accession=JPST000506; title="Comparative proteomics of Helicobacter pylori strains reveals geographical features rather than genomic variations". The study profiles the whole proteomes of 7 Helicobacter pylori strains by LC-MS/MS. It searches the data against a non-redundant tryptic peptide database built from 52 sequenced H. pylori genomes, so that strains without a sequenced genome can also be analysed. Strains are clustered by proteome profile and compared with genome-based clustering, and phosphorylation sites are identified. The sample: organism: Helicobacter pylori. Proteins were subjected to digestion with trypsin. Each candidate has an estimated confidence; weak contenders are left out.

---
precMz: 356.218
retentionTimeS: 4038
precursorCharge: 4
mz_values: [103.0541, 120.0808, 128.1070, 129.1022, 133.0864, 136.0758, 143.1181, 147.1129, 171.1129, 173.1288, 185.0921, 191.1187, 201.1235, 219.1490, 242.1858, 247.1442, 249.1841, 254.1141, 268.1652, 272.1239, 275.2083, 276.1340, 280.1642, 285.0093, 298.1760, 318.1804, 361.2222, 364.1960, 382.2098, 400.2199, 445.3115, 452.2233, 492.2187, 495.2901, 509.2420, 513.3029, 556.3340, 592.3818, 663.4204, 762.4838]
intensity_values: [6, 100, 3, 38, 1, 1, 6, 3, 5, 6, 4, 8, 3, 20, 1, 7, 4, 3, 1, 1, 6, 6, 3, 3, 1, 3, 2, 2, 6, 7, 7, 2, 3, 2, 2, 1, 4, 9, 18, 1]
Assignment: KSPSIFVAFGLKK (prob. 99%)
Formula: C69H112N16O16
Theoretical neutral mass: 1420.8442 Da
Backbone bonds with an ion: 8 of 12
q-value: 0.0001
Species: Helicobacter pylori
Order not shown by the fragments: K1-S4, G10-L11
Interpreted peaks: 120.0808 -> Imm-F | 129.1022 -> y1-H2O | 143.1181 -> int(VA-CO) | 147.1129 -> y1 | 171.1129 -> int(VA) | 173.1288 -> int(SI-CO) | 185.0921 -> int(SP) | 201.1235 -> int(SI) | 219.1490 -> int(FV-CO) | 242.1858 -> int(LK) | 247.1442 -> int(FV) | 254.1141 -> int(SPS-H2O) | 272.1239 -> int(SPS) | 275.2083 -> y2 | 276.1340 -> int(AFG) | 280.1642 -> int(PSI-H2O) | 298.1760 -> int(PSI) | 318.1804 -> int(FVA) | 382.2098 -> b4-H2O | 400.2199 -> b4 | 445.3115 -> y4 | 495.2901 -> b5-H2O | 513.3029 -> b5 | 592.3818 -> y5 | 663.4204 -> y6 | 762.4838 -> y7